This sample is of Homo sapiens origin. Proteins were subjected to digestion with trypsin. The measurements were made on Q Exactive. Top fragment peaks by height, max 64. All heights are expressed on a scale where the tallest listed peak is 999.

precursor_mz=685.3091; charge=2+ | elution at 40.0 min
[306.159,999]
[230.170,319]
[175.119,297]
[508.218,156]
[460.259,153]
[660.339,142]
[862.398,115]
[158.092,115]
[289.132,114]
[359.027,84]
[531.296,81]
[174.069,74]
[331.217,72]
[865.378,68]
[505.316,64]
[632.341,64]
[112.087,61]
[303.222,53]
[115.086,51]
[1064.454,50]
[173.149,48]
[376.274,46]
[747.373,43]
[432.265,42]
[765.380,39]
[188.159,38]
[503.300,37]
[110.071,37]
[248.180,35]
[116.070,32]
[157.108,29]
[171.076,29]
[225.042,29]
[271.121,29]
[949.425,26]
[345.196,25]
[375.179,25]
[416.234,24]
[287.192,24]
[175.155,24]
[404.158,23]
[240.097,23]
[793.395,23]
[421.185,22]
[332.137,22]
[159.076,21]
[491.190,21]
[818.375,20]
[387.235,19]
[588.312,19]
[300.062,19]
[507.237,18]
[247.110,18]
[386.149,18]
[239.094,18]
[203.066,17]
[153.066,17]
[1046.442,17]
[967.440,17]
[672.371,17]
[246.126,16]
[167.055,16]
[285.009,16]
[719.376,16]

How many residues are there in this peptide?
10 amino acid residues.

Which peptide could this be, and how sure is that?
1. (+229.16)-TEAESN(+0.98)SN(+0.98)MR [very high]

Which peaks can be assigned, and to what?
175.119 y1+
306.159 y2+
421.185 y3+
508.218 y4+
331.217 b1+
460.259 b2+
531.296 b3+
660.339 b4+
747.373 b5+
862.398 b6+
949.425 b7+
1064.454 b8+
157.108 y1-H2O+
158.092 y1-NH3+
289.132 y2-NH3+
404.158 y3-NH3+
491.190 y4-NH3+
1046.442 b8-H2O+
303.222 a1+
432.265 a2+
503.300 a3+
632.341 a4+
719.376 a5+
203.066 internal SN(+0.98)
112.087 Imm-R-NH3
230.170 tag ion

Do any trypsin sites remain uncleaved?
There are none.

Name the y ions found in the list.
y1, y2, y3 and y4.

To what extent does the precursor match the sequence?
Theoretical m/z = 685.3088, thus error = +0.5 ppm.

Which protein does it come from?
Pericentriolar material 1 protein (PCM1, Q15154), residues 1532 to 1541.